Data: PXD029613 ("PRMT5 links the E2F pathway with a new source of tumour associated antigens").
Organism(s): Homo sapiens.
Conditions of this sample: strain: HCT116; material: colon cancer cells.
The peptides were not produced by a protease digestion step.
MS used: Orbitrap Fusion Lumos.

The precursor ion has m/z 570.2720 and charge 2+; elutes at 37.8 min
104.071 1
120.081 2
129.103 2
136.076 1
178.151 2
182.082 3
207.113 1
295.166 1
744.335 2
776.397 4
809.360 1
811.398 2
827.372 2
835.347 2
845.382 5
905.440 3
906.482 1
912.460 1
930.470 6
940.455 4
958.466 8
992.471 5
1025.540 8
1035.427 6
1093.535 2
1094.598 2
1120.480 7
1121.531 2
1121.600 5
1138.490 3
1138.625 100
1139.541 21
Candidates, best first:
  FSEHDKTLY [0.99]
PTMs: none; Elemental formula: C52H74N12O17; Calculated mass: 1138.5295 Da; Mass error: -0.0 ppm; Protein: Tight junction protein 1 (TJP1, Q07157); Protein's organism: Homo sapiens; Stretches of unproven order: H4-K6
Fragment assignments: 182.08 = y1, 295.17 = y2, 776.40 = y6, 905.44 = y7, 992.47 = y8, 744.34 = b6, 845.38 = b7, 958.47 = b8, 827.37 = b7-H2O, 940.46 = b8-H2O, 207.11 = a2, 930.47 = a8, 1139.54 = precursor, 120.08 = immonium F, 136.08 = immonium Y